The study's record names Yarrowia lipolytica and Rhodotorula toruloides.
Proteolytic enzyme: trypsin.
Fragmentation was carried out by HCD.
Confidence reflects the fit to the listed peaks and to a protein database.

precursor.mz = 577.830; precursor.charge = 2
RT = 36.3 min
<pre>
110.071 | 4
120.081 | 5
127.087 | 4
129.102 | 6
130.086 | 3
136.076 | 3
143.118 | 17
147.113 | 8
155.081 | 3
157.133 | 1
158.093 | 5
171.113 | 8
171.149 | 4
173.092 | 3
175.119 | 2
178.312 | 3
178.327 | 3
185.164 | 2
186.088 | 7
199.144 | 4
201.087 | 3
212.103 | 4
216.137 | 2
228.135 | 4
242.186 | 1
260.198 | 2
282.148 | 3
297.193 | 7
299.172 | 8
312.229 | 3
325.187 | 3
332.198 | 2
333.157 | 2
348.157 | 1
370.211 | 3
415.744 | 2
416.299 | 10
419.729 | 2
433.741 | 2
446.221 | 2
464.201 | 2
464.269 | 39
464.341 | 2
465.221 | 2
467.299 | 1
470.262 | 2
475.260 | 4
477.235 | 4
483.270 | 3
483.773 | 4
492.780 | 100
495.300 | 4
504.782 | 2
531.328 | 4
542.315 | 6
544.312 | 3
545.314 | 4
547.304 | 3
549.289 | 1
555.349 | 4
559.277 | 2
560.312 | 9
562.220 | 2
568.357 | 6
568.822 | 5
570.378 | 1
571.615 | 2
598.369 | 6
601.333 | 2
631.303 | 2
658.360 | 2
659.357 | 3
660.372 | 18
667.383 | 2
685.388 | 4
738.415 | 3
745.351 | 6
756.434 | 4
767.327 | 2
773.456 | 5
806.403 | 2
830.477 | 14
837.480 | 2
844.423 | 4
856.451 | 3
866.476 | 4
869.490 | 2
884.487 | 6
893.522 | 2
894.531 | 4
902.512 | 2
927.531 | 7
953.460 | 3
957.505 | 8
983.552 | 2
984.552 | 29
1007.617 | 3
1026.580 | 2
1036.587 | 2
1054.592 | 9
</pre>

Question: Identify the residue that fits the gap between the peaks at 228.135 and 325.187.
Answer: Difference 97.052, in line with proline (P) (residue mass 97.053).

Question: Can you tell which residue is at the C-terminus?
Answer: Lysine, symbol K.

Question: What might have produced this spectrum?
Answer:
1. AVGPGIEDLRK, probability 0.98

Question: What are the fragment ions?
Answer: 127.087: GP-CO internal, 129.102: y(1)-H2O, 130.086: y(1)-NH3, 143.118: a(2), 147.113: y(1), 155.081: GP internal, 171.113: b(2), 212.103: GPG internal, 228.135: b(3), 297.193: a(4), 325.187: b(4), 415.744: y(7)++, 416.299: y(3), 464.269: y(8)++, 467.299: a(6), 483.773: y(9)-H2O++, 492.780: y(9)++, 495.300: b(6), 504.782: b(10)++, 531.328: y(4), 542.315: y(10)++, 568.822: precursor-H2O++, 660.372: y(5), 756.434: y(6)-NH3, 773.456: y(6), 830.477: y(7), 927.531: y(8), 984.552: y(9)
Looks chimeric with: VVLVNDGPSAGK [z=2] - 199.144: b(2), 312.229: b(3), 631.303: y(7), 745.351: y(8), 844.423: y(9), 957.505: y(10)